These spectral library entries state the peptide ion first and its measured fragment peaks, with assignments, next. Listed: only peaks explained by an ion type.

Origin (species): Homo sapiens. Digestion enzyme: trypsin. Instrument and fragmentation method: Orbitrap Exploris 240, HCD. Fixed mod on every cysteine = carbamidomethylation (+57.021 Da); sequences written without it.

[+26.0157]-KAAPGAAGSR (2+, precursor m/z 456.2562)
{112.087, 3%} "Imm-R-NH3";{127.123, 37%} "a1";{141.102, 5%} "internal AP-CO";{155.082, 3%} "internal PG";{155.118, 50%} "b1"
{158.092, 3%} "y1-NH3";{169.096, 4%} "internal AP";{175.118, 13%} "y1";{198.160, 5%} "a2";{208.144, 7%} "b2-H2O"
{209.128, 9%} "b2-NH3";{226.119, 4%} "internal APG";{226.154, 13%} "b2";{269.197, 8%} "a3";{279.180, 9%} "b3-H2O"
{280.163, 9%} "b3-NH3";{297.158, 3%} "internal AAPG";{297.191, 17%} "b3";{302.147, 3%} "y3-NH3";{308.163, 16%} "y7(2+)"
{373.185, 2%} "y4-NH3";{390.209, 3%} "y4";{447.742, 80%} "prec-NH3(2+)";{461.243, 3%} "y5";{505.280, 2%} "b6-NH3"
{518.269, 15%} "y6";{522.304, 3%} "b6";{576.317, 3%} "b7-NH3";{597.311, 2%} "y7-H2O";{598.297, 4%} "y7-NH3"
{615.320, 100%} "y7";{668.349, 3%} "y8-H2O";{669.333, 4%} "y8-NH3";{686.356, 64%} "y8";{757.394, 41%} "y9"
Certainty: 85%